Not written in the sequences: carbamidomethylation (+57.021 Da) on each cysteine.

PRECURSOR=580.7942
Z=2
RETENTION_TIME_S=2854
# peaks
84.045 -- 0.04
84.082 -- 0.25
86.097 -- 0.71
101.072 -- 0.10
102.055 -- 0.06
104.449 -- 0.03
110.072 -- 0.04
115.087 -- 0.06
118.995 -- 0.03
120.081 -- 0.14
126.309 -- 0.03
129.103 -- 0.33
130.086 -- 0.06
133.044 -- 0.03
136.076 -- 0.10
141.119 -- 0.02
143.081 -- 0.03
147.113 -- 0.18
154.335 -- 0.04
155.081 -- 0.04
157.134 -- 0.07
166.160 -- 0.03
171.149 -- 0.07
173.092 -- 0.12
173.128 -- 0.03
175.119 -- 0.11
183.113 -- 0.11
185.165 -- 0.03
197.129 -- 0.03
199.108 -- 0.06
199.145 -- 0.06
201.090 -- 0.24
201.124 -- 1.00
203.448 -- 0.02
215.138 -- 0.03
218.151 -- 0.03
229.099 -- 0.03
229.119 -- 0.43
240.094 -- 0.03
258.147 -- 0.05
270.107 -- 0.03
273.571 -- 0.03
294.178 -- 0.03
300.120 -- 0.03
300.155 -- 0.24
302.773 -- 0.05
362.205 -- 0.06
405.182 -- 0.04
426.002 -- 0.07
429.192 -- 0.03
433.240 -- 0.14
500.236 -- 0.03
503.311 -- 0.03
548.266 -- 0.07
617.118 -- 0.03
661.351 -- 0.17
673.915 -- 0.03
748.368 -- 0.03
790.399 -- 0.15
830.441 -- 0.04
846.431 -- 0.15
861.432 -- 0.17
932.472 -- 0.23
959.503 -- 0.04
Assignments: 147.113 -> y1 +K; 362.205 -> y3 +SQ; 433.240 -> y4 +A; 548.266 -> y5 +D; 661.351 -> y6 +L; 790.399 -> y7 +E; 861.432 -> y8 +A; 932.472 -> y9 +A; 229.119 -> b2 +DL; 300.155 -> b3 +A; 500.236 -> b5 +AE; 129.103 -> y1-H2O; 130.086 -> y1-NH3; 258.147 -> y2-NH3; 201.124 -> a2; 115.087 -> AA-CO internal; 143.081 -> AA internal; 84.045 -> Imm-E-H2O; 84.082 -> Imm-K-NH3; 86.097 -> Imm-L/I; 101.072 -> Imm-Q; 102.055 -> Imm-E
Candidate sequences: {"DLAAELDASQK": "99%"}
Mods: none
Formula: C48H81N13O20
Theoretical neutral mass: 1159.5721 Da
Matched intensity: 67%
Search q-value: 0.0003
Observed mass: 1159.574 Da

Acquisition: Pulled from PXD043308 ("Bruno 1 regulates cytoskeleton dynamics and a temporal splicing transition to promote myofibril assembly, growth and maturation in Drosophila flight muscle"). Source species: Drosophila melanogaster. The sample: material: flight muscle. Enzymatic digestion was performed using trypsin. Spectra were recorded on Q Exactive HF using HCD fragmentation.